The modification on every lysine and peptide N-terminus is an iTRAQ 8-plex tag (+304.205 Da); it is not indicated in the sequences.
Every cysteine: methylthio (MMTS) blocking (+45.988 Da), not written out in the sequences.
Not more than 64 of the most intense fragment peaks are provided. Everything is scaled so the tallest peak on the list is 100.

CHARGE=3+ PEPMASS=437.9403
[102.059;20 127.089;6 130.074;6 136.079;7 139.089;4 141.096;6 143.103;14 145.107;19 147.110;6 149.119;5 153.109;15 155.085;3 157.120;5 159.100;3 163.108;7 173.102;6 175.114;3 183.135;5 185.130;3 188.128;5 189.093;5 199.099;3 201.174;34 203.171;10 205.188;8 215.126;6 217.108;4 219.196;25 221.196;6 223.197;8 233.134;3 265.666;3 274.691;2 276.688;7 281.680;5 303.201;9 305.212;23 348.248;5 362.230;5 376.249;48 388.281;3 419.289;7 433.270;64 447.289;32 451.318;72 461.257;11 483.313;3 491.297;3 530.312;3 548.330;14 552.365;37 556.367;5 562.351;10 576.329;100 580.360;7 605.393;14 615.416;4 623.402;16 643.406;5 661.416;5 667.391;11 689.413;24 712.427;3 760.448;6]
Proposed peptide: AAELATK
Confidence: 0.99
Molecular formula: C44[13C]14H102N14[15N]2O17; Error: -2.2 ppm; Matched intensity: 58%; Cleavages seen: 6 of 6; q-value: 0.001; Observed mass: 1310.799 Da; Stretches of unproven order: none
Assigned peaks: 451.318 y1; 552.365 y2; 276.688 y2^2; 623.402 y3; 433.270 y5^2; 376.249 b1; 447.289 b2; 576.329 b3; 689.413 b4; 760.448 b5; 605.393 y3-H2O; 303.201 y3-H2O^2; 419.289 a2; 548.330 a3; 661.416 a4; 185.130 internal LA; 305.212 tag ion

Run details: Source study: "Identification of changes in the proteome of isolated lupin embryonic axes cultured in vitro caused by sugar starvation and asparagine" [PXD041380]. Species listed for the study: Lupinus albus and Lupinus mutabilis. Proteolysis was carried out with trypsin. Analysis was carried out on Q Exactive.